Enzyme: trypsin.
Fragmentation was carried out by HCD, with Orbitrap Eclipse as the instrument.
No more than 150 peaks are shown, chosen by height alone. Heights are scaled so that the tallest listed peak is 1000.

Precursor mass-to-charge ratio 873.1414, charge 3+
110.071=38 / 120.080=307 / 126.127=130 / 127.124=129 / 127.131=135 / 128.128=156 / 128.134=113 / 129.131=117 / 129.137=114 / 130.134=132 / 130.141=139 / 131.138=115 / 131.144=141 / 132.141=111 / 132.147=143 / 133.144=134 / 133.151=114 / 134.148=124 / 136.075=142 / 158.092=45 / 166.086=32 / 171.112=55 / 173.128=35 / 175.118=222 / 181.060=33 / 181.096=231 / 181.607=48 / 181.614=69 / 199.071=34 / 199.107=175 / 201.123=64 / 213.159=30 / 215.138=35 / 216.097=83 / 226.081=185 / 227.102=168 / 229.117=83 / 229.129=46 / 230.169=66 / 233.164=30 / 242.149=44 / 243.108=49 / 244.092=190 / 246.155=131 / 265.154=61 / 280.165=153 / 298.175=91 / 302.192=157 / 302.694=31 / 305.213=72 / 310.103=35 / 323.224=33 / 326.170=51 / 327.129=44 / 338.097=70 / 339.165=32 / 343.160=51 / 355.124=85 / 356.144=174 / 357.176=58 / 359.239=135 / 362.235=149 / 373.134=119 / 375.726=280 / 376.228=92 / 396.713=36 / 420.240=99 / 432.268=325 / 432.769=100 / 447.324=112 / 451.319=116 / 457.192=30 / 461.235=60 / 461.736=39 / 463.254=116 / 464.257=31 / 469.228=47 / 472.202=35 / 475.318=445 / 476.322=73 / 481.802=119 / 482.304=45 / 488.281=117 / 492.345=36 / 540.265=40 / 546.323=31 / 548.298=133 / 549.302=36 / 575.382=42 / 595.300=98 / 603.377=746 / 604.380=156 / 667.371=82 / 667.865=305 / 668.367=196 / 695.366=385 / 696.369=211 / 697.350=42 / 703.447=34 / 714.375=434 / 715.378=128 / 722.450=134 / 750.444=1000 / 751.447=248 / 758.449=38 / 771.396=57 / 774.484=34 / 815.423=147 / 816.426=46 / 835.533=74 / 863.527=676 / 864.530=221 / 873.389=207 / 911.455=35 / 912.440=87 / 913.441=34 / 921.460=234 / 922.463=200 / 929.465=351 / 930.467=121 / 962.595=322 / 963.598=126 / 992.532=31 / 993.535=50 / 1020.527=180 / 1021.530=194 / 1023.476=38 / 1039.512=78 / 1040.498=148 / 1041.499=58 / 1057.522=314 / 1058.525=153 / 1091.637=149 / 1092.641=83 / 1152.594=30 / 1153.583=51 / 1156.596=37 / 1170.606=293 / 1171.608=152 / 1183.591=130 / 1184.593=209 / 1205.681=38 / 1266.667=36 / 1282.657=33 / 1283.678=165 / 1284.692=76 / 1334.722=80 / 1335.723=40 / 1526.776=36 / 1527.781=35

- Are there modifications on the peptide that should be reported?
  Yes, this peptide has a TMTpro tag on the N-terminus.

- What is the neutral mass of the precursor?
  Evaluating 3 × (m/z − 1.00728) gives 2616.402 Da.

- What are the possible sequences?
  * [TMTpro]-GIQFLVENELLQNTPEEIAR (confidence 0.99)

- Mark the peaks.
  b4 750.444 | b3 603.377 | b5 863.527 | b2 475.318 | y6 714.375 | y8 929.465 | b6 962.595 | y9 1057.522 | imm F 120.080 | y10 1170.606 | b4 M+1 751.447 | int(TP-H2O) 181.096 | y1 175.118 | b5 M+1 864.530 | int(EN) 244.092 | int(EN-H2O) 226.081 | int(TP) 199.107 | int(PEE) 356.144 | int(PE) 227.102 | reporter 128.128 | b3 M+1 604.380 | y9 M+1 1058.525 | y10 M+1 1171.608 | b1 362.235 | b7 1091.637 | y9-NH3 1040.498 | y7 815.423 | reporter 132.147 | reporter 131.144 | reporter 130.141 | reporter 127.131 | y3 359.239 | reporter 133.144 | a4 722.450 | reporter 130.134 | y2 246.155 | reporter 126.127 | reporter 127.124 | y6 M+1 715.378 | b6 M+1 963.598 | reporter 134.148 | y8 M+1 930.467 | int(ENE) 373.134 | reporter 129.131 | y4 488.281 | reporter 131.138 | reporter 133.151 | reporter 129.137 | reporter 128.134 | a2 447.324 | reporter 132.141 | y8-NH3 912.440 | int(ENE-H2O) 355.124 | int(VE) 229.117 | b7 M+1 1092.641 | int(NT) 216.097 | b9 1334.722 | y9-H2O 1039.512 | a5 835.533 | b2 M+1 476.322 | intact tag 305.213 | int(VE-CO) 201.123 | int(NEL) 357.176 | y9-NH3 M+1 1041.499 | int(TP-CO) 171.112 | y10-NH3 1153.583 | int(VEN) 343.160 | int(QN) 243.108 | int(PEEI) 469.228 | y2-NH3 229.129 | y7 M+1 816.426 | y1-NH3 158.092 | int(IQ) 242.149 | a3 575.382 | y6-NH3 697.350 | int(PEEIA) 540.265 | b9 M+1 1335.723 | b8 1205.681 | y11-NH3 1266.667 | y13 1526.776 | y13 M+1 1527.781 | y8-H2O 911.455 | int(VENE) 472.202 | y8-NH3 M+1 913.441 | int(NEL-H2O) 339.165 | y10-H2O 1152.594 | int(LV) 213.159 | int(TPEE) 457.192

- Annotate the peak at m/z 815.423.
  What appears at m/z 815.423 is y7, namely the last 7 residues (TPEEIAR), charge 1+.

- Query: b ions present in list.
  b1, b2, b3, b4, b5, b6, b7, b8 and b9.